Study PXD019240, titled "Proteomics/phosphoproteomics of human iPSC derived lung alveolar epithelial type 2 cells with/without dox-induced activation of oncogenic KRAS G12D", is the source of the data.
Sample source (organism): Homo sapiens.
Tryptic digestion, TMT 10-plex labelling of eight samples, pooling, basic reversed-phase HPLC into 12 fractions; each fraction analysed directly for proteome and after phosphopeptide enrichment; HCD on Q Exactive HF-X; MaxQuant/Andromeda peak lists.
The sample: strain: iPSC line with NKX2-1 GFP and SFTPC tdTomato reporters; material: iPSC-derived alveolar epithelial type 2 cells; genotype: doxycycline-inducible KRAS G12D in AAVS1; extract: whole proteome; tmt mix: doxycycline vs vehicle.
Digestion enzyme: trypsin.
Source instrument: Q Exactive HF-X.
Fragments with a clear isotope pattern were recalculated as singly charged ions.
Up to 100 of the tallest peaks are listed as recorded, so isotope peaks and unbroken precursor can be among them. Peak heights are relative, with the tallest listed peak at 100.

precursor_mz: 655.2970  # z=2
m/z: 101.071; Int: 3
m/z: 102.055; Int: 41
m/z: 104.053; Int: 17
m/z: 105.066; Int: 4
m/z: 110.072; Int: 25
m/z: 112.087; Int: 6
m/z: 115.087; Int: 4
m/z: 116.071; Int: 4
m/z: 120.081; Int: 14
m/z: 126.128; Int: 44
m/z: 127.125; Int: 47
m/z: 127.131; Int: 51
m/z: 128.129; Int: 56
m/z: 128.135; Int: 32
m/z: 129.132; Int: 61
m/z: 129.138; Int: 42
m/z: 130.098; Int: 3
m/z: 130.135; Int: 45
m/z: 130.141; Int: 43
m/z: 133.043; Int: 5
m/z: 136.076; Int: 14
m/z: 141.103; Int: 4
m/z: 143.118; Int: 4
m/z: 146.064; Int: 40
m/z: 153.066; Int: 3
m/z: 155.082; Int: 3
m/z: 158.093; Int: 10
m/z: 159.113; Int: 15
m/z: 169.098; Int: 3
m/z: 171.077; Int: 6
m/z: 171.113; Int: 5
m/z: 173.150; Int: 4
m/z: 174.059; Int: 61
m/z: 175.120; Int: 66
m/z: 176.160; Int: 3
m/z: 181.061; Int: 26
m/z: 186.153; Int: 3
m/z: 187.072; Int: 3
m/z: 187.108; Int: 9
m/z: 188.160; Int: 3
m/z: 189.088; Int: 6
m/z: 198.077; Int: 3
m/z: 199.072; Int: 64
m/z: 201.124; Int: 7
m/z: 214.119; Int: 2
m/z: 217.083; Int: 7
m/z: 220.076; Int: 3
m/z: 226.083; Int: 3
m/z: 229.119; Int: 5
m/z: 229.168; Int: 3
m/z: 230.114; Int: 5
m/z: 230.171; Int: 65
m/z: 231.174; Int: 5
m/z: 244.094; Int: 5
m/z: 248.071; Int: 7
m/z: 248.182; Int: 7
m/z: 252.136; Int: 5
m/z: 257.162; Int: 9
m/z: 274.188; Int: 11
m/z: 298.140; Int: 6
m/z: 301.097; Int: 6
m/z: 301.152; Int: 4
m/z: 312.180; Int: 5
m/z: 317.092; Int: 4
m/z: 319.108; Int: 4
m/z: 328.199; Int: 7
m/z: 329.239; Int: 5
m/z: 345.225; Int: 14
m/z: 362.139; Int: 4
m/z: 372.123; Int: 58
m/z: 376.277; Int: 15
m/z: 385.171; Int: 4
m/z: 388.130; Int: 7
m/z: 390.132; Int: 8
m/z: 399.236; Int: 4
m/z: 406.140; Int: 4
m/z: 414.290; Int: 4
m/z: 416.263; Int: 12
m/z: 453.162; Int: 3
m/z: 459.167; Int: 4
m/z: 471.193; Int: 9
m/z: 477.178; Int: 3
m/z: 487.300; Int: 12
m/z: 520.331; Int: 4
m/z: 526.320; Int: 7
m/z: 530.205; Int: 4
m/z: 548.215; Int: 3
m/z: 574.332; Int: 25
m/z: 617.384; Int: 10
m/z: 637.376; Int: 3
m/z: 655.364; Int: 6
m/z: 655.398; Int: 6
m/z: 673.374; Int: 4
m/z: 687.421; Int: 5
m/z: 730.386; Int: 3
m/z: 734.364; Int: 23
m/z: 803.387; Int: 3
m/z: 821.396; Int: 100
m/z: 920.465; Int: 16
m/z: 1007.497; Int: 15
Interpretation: (+42.01)-MESVSC(+57.02)SAAAVR [confident]
Theoretical neutral mass: 1308.5802 Da; Error: -0.6 ppm; Matched intensity: 77%; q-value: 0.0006; Taxon: Homo sapiens; Precursor neutral mass: 1308.579 Da
Fragment matches: imm. E at 102.055, imm. M at 104.053, imm. R-17 at 112.087, reporter at 126.128, reporter at 127.125, reporter at 127.131, reporter at 128.129, reporter at 128.135, reporter at 129.132, reporter at 129.138, reporter at 130.135, reporter at 130.141, imm. C(cam) at 133.043, int(AV-28) at 143.118, a1 at 146.064, y1-17 at 158.093, int(SV-28) at 159.113, int(SV-18) at 169.098, int(AV) at 171.113, b1 at 174.059, y1 at 175.120, int(SV) at 187.108, int(ES-28) at 189.088, int(ES-18) at 199.072, int(AAA) at 214.119, int(ES) at 217.083, int(SC(+57.02)-28) at 220.076, int(SAA) at 230.114, int(SC(+57.02)) at 248.071, y2-17 at 257.162, y2 at 274.188, int(C(+57.02)SA-18) at 301.097, int(SAAA) at 301.152, int(C(+57.02)SA) at 319.108, y3-17 at 328.199, y3 at 345.225, a3 at 362.139, b3-18 at 372.123, b3 at 390.132, y4-17 at 399.236, int(SC(+57.02)SA) at 406.140, y4 at 416.263, b4-18 at 471.193, y5 at 487.300, y6 at 574.332, y7 at 734.364, y8-18 at 803.387, y8 at 821.396, y9 at 920.465, y10 at 1007.497